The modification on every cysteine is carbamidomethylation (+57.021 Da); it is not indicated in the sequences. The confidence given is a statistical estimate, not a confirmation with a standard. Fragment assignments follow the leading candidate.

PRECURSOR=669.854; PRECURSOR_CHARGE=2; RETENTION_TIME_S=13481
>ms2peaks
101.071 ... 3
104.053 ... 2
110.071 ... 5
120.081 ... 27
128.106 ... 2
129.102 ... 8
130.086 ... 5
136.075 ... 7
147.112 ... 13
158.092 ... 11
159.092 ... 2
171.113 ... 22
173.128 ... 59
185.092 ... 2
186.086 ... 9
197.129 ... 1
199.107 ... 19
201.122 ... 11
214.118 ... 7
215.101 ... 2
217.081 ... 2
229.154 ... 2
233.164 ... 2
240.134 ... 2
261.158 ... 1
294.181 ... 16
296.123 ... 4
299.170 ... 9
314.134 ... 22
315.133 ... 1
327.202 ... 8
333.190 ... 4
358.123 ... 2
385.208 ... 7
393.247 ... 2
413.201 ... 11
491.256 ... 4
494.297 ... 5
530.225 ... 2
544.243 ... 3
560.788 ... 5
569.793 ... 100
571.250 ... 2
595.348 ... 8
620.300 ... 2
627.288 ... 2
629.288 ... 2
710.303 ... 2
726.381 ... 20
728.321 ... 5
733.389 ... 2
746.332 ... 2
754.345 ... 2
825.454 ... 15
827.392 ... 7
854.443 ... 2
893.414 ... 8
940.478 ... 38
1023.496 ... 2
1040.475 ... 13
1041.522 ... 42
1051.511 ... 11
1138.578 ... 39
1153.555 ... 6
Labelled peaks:
mz,ion
569.793,y10²⁺
173.128,a2
1041.522,y9
1138.578,y10
940.478,y8
120.081,imm. F
171.113,PT-CO internal
314.134,PTD internal
726.381,y6
199.107,PT internal
294.181,y2
825.454,y7
147.112,y1
201.122,b2
413.201,PTDV internal
129.102,y1-H2O
595.348,y5
827.392,b8-H2O
130.086,y1-NH3
560.788,y10-H2O²⁺
494.297,y4
296.123,PTD-H2O internal
544.243,PTDVM internal
215.101,DV internal
217.081,TD internal
104.053,imm. M
393.247,y3
Peptide: SLPTDVMTTVFK, confident, 99%
Modifications: none
Elemental formula: C60H99N13O19S
Theoretical neutral mass: 1337.6901 Da
Matched intensity: 77%
Bonds covered: 10 of 11
Organism: Homo sapiens
Observed mass: 1337.693 Da
Order not shown by the fragments: S1-L2

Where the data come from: The sample analysed here came from Homo sapiens. Conditions of this sample: fraction: 04. MS2 fragmentation method: HCD.